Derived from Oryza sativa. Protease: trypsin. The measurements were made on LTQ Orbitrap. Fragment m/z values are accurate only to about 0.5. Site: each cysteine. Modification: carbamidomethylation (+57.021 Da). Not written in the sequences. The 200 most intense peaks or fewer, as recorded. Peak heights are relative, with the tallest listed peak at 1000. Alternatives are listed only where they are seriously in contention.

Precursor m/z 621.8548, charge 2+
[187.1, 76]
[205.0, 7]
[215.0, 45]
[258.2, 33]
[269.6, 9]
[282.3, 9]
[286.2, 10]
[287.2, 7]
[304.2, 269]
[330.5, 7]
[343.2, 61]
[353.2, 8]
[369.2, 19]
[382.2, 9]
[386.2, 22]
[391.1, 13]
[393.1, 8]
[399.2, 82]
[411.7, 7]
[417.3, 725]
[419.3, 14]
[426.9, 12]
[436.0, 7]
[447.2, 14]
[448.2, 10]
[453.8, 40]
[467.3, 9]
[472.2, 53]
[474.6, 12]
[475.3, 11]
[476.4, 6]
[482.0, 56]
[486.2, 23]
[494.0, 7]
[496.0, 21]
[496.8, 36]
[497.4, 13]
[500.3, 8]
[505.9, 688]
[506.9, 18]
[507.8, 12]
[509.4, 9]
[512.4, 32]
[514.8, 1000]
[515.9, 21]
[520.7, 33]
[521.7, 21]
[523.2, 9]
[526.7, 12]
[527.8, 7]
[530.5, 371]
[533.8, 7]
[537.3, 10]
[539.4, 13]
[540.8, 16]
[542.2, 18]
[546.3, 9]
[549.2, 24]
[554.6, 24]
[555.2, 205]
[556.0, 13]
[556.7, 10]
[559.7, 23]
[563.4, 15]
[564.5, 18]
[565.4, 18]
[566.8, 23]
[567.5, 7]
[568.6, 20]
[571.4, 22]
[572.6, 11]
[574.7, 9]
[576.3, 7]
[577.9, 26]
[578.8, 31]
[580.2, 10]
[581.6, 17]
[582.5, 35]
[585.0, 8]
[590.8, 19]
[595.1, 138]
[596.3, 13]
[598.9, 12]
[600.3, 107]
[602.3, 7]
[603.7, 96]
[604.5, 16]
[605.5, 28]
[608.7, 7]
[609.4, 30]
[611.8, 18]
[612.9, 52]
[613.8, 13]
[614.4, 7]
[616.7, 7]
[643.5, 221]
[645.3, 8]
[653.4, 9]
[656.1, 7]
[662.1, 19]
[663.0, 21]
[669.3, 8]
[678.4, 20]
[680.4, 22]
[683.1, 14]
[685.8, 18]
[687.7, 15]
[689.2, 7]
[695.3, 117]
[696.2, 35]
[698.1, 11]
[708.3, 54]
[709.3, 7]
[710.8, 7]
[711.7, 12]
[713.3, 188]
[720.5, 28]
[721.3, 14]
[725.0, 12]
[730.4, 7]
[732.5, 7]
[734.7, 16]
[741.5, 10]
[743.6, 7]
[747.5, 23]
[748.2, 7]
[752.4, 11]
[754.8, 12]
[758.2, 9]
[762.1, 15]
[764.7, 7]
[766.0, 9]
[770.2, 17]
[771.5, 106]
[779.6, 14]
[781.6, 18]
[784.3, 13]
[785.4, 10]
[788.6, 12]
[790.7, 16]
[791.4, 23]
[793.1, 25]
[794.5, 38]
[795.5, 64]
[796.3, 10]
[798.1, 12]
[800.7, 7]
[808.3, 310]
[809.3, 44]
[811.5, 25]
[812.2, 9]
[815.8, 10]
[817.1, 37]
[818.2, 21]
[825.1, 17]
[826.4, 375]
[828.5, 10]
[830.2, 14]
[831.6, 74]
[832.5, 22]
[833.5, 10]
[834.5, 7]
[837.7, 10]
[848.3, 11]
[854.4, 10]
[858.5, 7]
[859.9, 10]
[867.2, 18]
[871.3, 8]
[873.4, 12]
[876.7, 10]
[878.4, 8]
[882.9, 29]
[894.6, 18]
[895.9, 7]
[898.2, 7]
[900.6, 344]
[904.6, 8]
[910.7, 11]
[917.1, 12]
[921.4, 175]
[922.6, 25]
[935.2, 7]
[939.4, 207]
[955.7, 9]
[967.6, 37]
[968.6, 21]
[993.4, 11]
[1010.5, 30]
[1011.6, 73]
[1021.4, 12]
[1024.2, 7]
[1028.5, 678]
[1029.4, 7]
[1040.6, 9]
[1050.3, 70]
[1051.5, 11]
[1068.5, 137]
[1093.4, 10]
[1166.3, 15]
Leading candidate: TIQEQLLLER
Certainty: near certain
Modified residues: none
Theoretical neutral mass: 1241.6980 Da
Mass error: -2.3 ppm
Explained intensity: 63%
Bond coverage: 8 of 9
Protein: Pyrophosphate--fructose 6-phosphate 1-phosphotransferase subunit beta (PFP-BETA, A3BA88)
Protein's organism: Oryza sativa
Assigned peaks:
* 304.2 = y2 +ER
* 417.3 = y3 +L
* 530.5 = y4 +L
* 643.5 = y5 +L
* 771.5 = y6 +Q
* 900.6 = y7 +E
* 1028.5 = y8 +Q
* 514.8 = y8²⁺
* 343.2 = b3 +TIQ
* 472.2 = b4 +E
* 600.3 = b5 +Q
* 713.3 = b6 +L
* 826.4 = b7 +L
* 939.4 = b8 +L
* 1068.5 = b9 +E
* 399.2 = y3-H2O
* 512.4 = y4-H2O
* 1010.5 = y8-H2O
* 1011.6 = y8-NH3
* 505.9 = y8-H2O²⁺
* 695.3 = b6-H2O
* 921.4 = b8-H2O
* 187.1 = a2
* 696.2 = b6-H2O isotope
* 1029.4 = y8 isotope